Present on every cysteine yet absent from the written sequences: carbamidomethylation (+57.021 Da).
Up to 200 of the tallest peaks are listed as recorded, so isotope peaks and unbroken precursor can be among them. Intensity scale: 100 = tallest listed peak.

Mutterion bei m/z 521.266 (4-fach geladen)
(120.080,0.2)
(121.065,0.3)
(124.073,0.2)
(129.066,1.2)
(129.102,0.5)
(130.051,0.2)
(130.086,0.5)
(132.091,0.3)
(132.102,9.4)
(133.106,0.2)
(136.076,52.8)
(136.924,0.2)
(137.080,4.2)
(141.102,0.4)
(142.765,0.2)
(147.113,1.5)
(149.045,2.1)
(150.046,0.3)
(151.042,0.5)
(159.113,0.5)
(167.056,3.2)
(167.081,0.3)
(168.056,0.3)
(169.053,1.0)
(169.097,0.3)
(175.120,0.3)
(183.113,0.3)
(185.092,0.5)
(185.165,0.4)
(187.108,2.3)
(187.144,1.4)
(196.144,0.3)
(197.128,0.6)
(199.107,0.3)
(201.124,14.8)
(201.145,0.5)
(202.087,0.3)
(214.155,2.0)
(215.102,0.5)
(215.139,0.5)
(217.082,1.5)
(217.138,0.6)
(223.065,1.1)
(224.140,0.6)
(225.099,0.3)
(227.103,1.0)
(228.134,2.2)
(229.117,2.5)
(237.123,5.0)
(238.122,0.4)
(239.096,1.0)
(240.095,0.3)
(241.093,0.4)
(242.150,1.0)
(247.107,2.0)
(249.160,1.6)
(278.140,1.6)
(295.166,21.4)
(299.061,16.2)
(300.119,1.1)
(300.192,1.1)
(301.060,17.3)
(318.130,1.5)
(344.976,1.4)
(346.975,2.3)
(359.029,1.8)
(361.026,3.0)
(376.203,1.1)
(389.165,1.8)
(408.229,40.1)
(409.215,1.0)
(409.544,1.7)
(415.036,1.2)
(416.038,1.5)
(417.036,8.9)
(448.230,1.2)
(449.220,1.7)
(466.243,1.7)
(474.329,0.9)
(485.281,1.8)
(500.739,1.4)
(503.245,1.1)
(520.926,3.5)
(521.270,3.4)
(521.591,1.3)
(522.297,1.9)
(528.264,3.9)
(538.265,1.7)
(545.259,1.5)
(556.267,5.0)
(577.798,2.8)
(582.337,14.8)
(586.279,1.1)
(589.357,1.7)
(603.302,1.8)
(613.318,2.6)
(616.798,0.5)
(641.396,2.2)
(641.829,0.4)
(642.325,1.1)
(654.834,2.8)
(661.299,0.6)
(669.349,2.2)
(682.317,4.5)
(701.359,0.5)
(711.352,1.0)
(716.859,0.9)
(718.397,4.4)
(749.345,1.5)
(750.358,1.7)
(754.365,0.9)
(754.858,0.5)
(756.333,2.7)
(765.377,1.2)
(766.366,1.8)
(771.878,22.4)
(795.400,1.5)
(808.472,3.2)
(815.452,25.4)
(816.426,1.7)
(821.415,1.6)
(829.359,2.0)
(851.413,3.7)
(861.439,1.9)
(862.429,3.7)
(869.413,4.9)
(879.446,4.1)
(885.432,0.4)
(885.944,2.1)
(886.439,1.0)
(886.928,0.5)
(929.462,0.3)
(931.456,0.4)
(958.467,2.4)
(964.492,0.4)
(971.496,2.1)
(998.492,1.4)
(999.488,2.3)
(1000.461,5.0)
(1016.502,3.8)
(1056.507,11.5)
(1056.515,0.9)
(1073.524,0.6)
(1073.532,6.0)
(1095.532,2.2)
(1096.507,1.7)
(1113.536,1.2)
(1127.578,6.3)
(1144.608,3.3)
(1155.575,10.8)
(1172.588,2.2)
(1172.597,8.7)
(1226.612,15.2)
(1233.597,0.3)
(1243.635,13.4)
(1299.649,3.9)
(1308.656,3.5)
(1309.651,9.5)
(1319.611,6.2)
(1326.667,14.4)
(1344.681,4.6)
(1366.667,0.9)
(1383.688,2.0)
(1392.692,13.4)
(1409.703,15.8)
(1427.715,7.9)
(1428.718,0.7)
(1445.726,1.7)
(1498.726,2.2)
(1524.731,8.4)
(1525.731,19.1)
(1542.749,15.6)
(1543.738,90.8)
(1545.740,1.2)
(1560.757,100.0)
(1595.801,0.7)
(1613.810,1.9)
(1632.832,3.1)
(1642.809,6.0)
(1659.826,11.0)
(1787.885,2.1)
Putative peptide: QLSHHYLHGVATTDVQYL [0.99]
Mods: none
Elemental formula: C94H140N26O28
Calculated mass: 2081.0330 Da
Intensity explained: 59%
Cleavages seen: 15 of 17
Neutral mass: 2081.035 Da
Fragment matches: y_1 +L at 132.102; y_2 +Y at 295.166; b_2 +QL at 242.150; b_4 +SH at 466.243; b_5 +H at 603.302; b_6 +Y at 766.366; b_7 +L at 879.446; b_8 +H at 1016.502; b_9 +G at 1073.532; b_10 +V at 1172.597; b_11 +A at 1243.635; b_12 +T at 1344.681; b_13 +T at 1445.726; b_14 +D at 1560.757; b_15 +V at 1659.826; b_16 +Q at 1787.885; y_12-NH3 at 1299.649; b_2-H2O at 224.140; b_4-H2O at 448.230; b_4-NH3 at 449.220; b_5-NH3 at 586.279; b_6-NH3 at 749.345; b_7-H2O at 861.439; b_7-NH3 at 862.429; b_8-H2O at 998.492; b_8-NH3 at 999.488; b_9-NH3 at 1056.507; b_9-H2O++ at 528.264; b_10-NH3 at 1155.575; b_10-H2O++ at 577.798; b_11-NH3 at 1226.612; b_11-H2O++ at 613.318; b_12-H2O at 1326.667; b_13-H2O at 1427.715; b_14-H2O at 1542.749; b_14-NH3 at 1543.738; b_14-H2O++ at 771.878; b_15-NH3 at 1642.809; b_16-H2O++ at 885.432; a_2 at 214.155; a_10 at 1144.608; precursor++++ at 521.270; LS-H2O internal at 183.113; DV-CO internal at 187.108; LS internal at 201.124; DV internal at 215.102; TD internal at 217.082; SH internal at 225.099; VQ internal at 228.134; TTD-H2O internal at 300.119; TTD internal at 318.130; ATTD internal at 389.165; Imm-Y at 136.076; y_1 13C at 133.106; Imm-Y 13C at 137.080; b_13-H2O 13C at 1428.718

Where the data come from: The study's record names Spodoptera frugiperda and Trichoplusia ni. Sample details: strain: High Five; material: cells; extract: tryptic peptides, high pH reversed-phase prefractionated; method: MaxQuant Andromeda peak list, HCD FTMS. The enzyme used for digestion was trypsin. These are deconvoluted peaks, so an ion of higher charge, the precursor included, can appear at its 1+ m/z.